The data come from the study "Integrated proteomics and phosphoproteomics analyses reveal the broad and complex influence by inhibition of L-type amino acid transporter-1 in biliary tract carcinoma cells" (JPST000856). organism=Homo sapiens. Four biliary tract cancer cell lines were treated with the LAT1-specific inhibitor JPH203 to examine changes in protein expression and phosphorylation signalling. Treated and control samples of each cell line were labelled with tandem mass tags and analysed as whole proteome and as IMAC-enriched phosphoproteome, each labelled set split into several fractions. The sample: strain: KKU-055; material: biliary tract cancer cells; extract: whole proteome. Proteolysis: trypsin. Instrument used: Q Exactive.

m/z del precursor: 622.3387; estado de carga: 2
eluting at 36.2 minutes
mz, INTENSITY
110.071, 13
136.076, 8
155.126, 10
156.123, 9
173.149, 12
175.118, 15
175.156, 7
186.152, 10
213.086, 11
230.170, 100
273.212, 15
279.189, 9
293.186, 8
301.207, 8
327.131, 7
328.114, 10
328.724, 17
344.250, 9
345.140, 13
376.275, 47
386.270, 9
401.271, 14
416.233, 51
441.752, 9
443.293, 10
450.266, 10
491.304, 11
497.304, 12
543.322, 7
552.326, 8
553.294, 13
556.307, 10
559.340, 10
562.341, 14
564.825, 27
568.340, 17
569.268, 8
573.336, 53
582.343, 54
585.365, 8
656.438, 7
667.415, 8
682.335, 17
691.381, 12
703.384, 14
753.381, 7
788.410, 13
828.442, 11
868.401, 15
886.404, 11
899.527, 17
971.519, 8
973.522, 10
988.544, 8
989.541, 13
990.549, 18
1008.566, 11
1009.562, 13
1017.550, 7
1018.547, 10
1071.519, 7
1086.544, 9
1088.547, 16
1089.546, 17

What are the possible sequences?
[TMT6plex]-ADHEADK[TMT6plex]
P(correct): 0.99
Alternative assignments: n/a

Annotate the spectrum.
- y1, 376.28
- y2, 491.30
- y3, 562.34
- y4, 691.38
- y5, 828.44
- b1, 301.21
- b2, 416.23
- b3, 553.29
- b4, 682.34
- b5, 753.38
- b6, 868.40
- a1, 273.21
- imm H, 110.07
- tag ion, 230.17